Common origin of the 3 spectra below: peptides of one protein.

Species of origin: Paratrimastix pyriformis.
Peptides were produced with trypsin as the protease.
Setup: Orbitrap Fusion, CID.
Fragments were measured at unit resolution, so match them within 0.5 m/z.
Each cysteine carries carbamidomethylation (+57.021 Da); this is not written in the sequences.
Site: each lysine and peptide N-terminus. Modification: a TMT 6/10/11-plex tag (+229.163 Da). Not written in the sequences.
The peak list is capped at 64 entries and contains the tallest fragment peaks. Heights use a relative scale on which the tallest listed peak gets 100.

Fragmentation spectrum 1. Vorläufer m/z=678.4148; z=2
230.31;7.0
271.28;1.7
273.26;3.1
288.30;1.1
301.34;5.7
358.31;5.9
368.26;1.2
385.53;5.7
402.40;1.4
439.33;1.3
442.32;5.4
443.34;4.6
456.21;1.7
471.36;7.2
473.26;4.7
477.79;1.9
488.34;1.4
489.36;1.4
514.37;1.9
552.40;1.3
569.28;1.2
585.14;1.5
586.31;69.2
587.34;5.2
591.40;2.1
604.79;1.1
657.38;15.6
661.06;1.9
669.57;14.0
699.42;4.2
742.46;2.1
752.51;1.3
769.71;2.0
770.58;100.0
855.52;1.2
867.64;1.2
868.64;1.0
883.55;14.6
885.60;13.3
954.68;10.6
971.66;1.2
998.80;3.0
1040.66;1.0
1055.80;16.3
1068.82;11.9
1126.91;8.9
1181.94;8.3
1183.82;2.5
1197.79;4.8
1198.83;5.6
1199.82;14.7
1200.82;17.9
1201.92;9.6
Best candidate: AGLDALLANIR (confident)
Fragment ions:
770.58 → y7
586.31 → y5 or b4
1055.80 → y10
657.38 → b5
883.55 → b7
669.57 → parent-H2O 2+
885.60 → y8
1068.82 → b9
954.68 → b8
1181.94 → b10
471.36 → b3
358.31 → b2
301.34 → b1
473.26 → y4
699.42 → y6
273.26 → a1
998.80 → y9
742.46 → a6

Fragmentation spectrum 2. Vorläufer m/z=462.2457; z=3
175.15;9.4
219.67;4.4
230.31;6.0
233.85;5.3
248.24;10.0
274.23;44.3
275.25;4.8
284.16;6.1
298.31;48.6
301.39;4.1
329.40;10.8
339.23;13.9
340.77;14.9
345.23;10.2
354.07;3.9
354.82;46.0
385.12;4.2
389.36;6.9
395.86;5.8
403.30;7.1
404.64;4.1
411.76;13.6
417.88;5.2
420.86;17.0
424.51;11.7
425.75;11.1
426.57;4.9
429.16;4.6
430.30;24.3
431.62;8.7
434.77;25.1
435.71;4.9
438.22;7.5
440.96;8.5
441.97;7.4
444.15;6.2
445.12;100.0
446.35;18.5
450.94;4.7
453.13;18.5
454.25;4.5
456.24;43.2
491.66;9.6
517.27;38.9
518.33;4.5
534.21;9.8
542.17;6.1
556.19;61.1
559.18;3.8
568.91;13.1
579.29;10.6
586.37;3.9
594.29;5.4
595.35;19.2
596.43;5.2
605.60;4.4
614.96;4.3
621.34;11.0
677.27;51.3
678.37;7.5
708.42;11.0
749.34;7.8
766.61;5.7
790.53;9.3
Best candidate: VHELCGGEVR (confident)
Fragment ions:
556.19 → b8 2+
677.27 → y6
298.31 → b3 2+
354.82 → b4 2+
274.23 → y2
456.24 → parent-H2O 3+
517.27 → y5
434.77 → b5 2+
595.35 → b3
339.23 → y6 2+
708.42 → b4
491.66 → b7 2+
175.15 → y1
790.53 → y7
678.37 → y6 13C
438.22 → a2
403.30 → y3
395.86 → y7 2+
596.43 → b3 13C
518.33 → y5 13C

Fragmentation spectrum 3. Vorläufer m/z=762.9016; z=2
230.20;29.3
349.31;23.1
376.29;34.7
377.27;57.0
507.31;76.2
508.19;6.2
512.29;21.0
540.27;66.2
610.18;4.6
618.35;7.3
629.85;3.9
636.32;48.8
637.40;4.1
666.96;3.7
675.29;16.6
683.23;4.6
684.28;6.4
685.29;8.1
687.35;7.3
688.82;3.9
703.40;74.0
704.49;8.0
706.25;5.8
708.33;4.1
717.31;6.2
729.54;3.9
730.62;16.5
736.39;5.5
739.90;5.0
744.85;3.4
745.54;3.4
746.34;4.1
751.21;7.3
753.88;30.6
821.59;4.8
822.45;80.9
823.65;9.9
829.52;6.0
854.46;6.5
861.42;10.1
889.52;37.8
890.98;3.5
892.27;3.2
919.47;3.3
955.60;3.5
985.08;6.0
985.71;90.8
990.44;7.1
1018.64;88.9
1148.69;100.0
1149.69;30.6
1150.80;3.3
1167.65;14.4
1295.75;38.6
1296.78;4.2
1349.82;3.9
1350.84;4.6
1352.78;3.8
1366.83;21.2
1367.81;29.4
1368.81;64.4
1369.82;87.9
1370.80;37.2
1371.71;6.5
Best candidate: FYYWEMK (confident)
Fragment ions:
1148.69 → y6
985.71 → y5
1018.64 → b5
822.45 → y4
507.31 → y2
703.40 → b3
540.27 → b2
377.27 → b1
636.32 → y3
889.52 → b4
376.29 → y1
753.88 → parent-H2O 2+
1149.69 → y6 13C
349.31 → a1
512.29 → a2
675.29 → a3
861.42 → a4
823.65 → y4 13C
685.29 → b3-H2O
704.49 → b3 13C
618.35 → y3-H2O
990.44 → a5
508.19 → y2 13C
637.40 → y3 13C

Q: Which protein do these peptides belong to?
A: proline--tRNA ligase (PAPYR_8004, A0ABQ8UBN1).

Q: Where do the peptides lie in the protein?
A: FYYWEMK (422-428), AGLDALLANIR (470-480), VHELCGGEVR (529-538).

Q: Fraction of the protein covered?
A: The covered part amounts to 28 of 570 residues (5%).